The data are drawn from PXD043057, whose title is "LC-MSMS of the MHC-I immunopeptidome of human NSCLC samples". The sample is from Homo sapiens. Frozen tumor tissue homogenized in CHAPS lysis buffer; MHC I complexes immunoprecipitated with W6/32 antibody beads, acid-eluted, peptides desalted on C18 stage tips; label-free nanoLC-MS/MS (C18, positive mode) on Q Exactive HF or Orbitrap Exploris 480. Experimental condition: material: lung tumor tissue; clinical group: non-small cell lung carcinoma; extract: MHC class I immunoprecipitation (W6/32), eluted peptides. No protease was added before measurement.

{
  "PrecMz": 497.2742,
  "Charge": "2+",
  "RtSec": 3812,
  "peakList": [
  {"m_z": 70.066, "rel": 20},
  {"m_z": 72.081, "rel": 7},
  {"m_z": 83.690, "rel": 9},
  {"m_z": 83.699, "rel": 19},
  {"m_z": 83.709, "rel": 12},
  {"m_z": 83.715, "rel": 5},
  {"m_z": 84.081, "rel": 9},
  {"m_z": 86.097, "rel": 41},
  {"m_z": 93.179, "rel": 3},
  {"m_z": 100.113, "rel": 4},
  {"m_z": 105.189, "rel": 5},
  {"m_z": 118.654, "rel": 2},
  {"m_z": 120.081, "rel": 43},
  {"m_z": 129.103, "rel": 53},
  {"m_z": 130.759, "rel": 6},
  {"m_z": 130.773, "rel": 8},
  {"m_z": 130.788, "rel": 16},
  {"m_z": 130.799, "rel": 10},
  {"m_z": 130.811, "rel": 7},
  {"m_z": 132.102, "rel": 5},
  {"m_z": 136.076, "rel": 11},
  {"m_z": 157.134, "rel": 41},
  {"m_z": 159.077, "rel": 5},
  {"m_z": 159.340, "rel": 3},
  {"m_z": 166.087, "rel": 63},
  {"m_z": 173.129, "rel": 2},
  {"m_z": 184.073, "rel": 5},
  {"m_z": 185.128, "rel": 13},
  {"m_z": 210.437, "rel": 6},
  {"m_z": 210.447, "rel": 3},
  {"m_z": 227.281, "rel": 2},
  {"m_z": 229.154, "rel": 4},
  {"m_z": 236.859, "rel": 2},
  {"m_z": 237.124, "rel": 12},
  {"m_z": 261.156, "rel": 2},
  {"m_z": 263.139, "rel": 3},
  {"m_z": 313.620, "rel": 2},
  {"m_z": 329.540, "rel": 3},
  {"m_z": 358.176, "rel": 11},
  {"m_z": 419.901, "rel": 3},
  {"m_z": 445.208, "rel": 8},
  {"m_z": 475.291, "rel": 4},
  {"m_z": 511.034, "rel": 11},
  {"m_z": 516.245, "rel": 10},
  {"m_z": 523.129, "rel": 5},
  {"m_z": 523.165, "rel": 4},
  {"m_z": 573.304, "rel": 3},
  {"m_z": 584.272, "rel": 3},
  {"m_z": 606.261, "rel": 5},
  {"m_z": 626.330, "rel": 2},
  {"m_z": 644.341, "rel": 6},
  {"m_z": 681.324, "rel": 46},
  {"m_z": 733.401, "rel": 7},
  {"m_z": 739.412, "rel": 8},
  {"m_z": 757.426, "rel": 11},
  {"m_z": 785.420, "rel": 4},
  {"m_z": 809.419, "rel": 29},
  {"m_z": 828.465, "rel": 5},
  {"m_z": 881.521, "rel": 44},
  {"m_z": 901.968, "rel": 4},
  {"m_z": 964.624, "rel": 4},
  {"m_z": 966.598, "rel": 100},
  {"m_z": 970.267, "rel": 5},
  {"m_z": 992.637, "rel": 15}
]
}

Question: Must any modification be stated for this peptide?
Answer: None.

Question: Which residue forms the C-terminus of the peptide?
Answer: That is phenylalanine (F).

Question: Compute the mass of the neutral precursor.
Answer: The expression (m/z − 1.00728) × 2 evaluates to 992.534 Da.

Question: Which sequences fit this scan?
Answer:
#1 ALKPPYSAF [firm, 99%]

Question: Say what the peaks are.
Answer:
70.066 imm P
84.081 imm K-NH3
86.097 imm L/I
120.081 imm F
136.076 imm Y
157.134 a_2
159.077 int. SA
166.087 y_1
185.128 b_2
237.124 y_2
358.176 int. PPY
445.208 int. PPYS
516.245 int. PPYSA
584.272 y_5
681.324 y_6
739.412 b_7-H2O
757.426 b_7
809.419 y_7
828.465 b_8

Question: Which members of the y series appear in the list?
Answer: y1, y2, y5, y6 and y7.

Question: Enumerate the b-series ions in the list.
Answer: b2, b7 and b8.

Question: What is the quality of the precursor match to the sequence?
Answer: The calculated value is m/z 497.2738, and the resulting error is +0.7 ppm.

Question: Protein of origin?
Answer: Protein PRRC2B (PRRC2B, Q5JSZ5), residues 2017 to 2025.